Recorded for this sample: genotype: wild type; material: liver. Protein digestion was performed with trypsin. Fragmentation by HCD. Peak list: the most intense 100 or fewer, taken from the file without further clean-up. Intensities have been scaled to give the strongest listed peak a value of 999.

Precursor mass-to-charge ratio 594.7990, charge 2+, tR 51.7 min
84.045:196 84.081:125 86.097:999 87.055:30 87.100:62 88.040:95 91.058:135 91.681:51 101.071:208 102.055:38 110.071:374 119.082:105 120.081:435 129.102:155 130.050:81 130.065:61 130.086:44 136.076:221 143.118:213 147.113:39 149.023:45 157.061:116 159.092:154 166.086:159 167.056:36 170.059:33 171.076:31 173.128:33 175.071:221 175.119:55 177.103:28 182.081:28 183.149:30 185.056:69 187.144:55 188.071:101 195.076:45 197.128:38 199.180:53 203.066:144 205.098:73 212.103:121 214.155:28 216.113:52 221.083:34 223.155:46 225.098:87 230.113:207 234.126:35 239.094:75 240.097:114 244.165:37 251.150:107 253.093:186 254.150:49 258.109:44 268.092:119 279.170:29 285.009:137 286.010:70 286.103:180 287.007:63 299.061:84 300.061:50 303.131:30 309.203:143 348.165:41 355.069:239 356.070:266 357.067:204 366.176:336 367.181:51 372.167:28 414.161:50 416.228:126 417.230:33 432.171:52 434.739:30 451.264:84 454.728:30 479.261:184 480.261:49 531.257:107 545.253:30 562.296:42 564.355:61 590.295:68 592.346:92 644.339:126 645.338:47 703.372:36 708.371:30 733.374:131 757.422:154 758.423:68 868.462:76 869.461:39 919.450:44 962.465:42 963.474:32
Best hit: DSTQLLDHLF
Conf.: 99%
Modified residues: none | Monoisotopic mass: 1187.5823 Da | Mass error: +1.0 ppm | Cleavage: one end was not made by the enzyme | Residues the ladder does not order: D1-S2, T3-Q4
Peak annotations: {"166.086": "y1", "279.170": "y2", "416.228": "y3", "531.257": "y4", "644.339": "y5", "757.422": "y6", "203.066": "b2", "432.171": "b4", "545.253": "b5", "868.462": "y7-NH3", "185.056": "b2-H2O", "286.103": "b3-H2O", "414.161": "b4-H2O", "88.040": "a1", "175.071": "a2", "366.176": "int. LDH", "479.261": "int. LLDH", "84.045": "immonium Q-NH3", "86.097": "immonium L/I", "101.071": "immonium Q", "110.071": "immonium H", "120.081": "immonium F", "87.100": "immonium L/I isotope", "367.181": "int. LDH isotope", "417.230": "y3 isotope", "480.261": "int. LLDH isotope", "645.338": "y5 isotope", "758.423": "y6 isotope", "869.461": "y7-NH3 isotope"}